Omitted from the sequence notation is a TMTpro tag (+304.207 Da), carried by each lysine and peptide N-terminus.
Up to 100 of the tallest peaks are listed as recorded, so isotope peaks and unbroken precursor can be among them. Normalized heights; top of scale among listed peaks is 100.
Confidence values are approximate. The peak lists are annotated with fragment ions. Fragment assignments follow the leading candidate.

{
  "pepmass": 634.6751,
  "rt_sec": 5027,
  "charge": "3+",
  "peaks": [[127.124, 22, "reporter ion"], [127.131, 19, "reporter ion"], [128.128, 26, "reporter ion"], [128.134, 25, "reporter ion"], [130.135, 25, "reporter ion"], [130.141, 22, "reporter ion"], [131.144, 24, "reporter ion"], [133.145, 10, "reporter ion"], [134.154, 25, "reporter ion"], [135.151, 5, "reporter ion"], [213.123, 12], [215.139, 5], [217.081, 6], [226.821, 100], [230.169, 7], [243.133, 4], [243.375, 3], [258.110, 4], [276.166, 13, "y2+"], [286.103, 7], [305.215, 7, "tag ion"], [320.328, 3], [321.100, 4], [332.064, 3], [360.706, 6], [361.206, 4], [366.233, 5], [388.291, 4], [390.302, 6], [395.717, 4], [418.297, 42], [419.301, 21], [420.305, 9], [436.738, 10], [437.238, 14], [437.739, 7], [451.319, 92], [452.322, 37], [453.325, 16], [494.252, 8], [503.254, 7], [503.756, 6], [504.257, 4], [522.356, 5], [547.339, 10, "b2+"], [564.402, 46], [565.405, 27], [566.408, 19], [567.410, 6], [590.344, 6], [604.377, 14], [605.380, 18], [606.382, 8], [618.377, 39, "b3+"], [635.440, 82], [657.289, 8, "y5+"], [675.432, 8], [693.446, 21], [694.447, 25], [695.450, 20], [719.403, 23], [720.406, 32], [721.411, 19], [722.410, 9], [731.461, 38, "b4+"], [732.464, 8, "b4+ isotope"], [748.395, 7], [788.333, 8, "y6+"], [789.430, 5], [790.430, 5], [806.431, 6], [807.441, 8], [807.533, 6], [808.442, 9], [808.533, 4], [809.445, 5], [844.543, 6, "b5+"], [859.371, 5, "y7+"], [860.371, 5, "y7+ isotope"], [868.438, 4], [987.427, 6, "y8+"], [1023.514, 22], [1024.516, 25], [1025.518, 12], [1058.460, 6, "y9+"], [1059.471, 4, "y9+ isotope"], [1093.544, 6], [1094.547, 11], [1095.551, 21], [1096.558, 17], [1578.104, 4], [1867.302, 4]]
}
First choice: ELALLAQAMEHDTR
P(correct): 90%
Also possible: LEALLAQAMEHDTR - 10%
These differ by one swap of neighbours.
PTMs: only the fixed ones
Chemical formula: C75[13C]7H137N21[15N]2O26S
Calculated monoisotopic mass: 1901.0001 Da
Mass error: +1.8 ppm
Intensity explained: 26%
Backbone bonds with an ion: 9 of 13
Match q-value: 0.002
Order taken from the database: E1-L2, E10-D12, T13-R14
Probably co-isolated: IWDSTDALELK, 3+, precursor 633.70. Ions: y1+ at 451.32 | y2+ at 564.40 | b2+ at 604.38 | y3+ at 693.45 | b3+ at 719.40 | b4+ at 806.43 | b7+ at 1093.54

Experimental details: Cleavage enzyme: trypsin. The spectra were recorded on Orbitrap Fusion Lumos.